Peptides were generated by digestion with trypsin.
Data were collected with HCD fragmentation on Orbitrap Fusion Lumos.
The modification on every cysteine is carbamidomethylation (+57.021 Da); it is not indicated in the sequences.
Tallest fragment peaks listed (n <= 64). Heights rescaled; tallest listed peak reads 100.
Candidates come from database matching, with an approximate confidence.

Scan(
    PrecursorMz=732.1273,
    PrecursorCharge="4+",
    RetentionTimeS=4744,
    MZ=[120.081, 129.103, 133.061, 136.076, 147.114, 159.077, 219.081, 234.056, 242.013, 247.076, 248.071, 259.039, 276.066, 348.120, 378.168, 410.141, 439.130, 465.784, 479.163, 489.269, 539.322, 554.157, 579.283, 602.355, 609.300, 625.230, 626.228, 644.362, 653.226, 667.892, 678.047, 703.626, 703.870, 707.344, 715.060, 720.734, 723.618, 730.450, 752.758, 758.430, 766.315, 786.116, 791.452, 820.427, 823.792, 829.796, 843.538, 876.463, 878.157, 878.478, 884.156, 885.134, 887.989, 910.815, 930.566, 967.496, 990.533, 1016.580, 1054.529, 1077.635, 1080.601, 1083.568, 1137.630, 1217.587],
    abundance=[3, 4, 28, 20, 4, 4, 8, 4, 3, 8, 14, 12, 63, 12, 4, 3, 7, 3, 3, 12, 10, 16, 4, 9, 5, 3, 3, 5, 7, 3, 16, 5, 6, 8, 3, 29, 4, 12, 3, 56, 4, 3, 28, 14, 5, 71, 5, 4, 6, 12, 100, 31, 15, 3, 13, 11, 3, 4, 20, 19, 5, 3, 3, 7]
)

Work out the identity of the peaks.
m/z 147.114: y1 +K
m/z 489.269: y5
m/z 602.355: y6 +L
m/z 730.450: y7 +K
m/z 843.538: y8 +I
m/z 930.566: y9 +S
m/z 465.784: y9^2
m/z 1077.635: y10 +F
m/z 539.322: y10^2
m/z 667.892: y13^2 +SGI
m/z 887.989: y18^2
m/z 644.362: y19^3 +R
m/z 678.047: y20^3 +T
m/z 1080.601: y21^2 +Q
m/z 720.734: y21^3
m/z 758.430: y22^3 +L
m/z 791.452: y23^3 +V
m/z 829.796: y24^3 +D
m/z 884.156: y25^3 +Y
m/z 276.066: b2 +DC
m/z 439.130: b3 +Y
m/z 554.157: b4 +D
m/z 653.226: b5 +V
m/z 766.315: b6 +L
m/z 129.103: y1-18
m/z 248.071: a2
m/z 625.230: a5
m/z 159.077: internal AS
m/z 378.168: internal YDV
m/z 120.081: imm. F
m/z 136.076: imm. Y

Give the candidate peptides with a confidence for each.
DCYDVLQTRPSGAQSGIFSIKLPASSK, high
Likely interfering peptide: DMYSFLQDM(ox)GLK, 2+, precursor 732.33. Ions: b2 247.076, b3 410.141, y5 579.283, y6 707.344, y7 820.427, y8 967.496, y9 1054.529, y10 1217.587